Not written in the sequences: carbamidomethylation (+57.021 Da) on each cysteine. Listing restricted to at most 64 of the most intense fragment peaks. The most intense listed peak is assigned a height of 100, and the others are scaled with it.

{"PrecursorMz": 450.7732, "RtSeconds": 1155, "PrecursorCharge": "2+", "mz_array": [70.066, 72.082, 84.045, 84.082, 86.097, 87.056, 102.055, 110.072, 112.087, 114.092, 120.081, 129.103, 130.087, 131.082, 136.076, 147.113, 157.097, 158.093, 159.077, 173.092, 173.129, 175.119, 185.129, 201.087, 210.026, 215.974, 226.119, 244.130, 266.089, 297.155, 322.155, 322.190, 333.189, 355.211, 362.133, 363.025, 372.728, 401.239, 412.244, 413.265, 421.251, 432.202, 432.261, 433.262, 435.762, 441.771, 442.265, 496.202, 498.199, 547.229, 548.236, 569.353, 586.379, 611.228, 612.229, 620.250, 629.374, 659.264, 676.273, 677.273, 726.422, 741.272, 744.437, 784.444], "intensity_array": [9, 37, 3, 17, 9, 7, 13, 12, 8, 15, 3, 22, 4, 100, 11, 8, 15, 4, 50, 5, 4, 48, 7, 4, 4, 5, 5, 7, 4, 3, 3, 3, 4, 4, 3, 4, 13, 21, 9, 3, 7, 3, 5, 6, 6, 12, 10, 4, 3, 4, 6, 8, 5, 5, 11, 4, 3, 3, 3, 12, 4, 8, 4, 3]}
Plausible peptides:
1. VGSAGVVRR | almost certain
Modifications: none; Calculated monoisotopic mass: 899.5301 Da; Intensity explained: 34%; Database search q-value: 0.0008; Order taken from the database: G5-R8
Peak labels: imm(V) (72.082), imm(R-NH3) (112.087), a2 (129.103), b2 (157.097), y1-NH3 (158.093), y1 (175.119), b3-H2O (226.119), b3 (244.130), b4-H2O (297.155), y7(2+) (372.728), y8(2+) (401.239), y3-NH3 (413.265), precursor-H2O(2+) (441.771), y5-NH3 (569.353), y5 (586.379), b8 (726.422), y8-NH3 (784.444)

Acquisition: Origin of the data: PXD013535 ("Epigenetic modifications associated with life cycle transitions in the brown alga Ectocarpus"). Organism(s): Ectocarpus siliculosus. Recorded for this sample: strain: Ec32; material: histones from isolated nuclei; extract: acid-extracted histones, SDS-PAGE gel band, protease digest. Digestion: trypsin. The mass spectrometer used was Q Exactive HF-X, with HCD as the fragmentation method.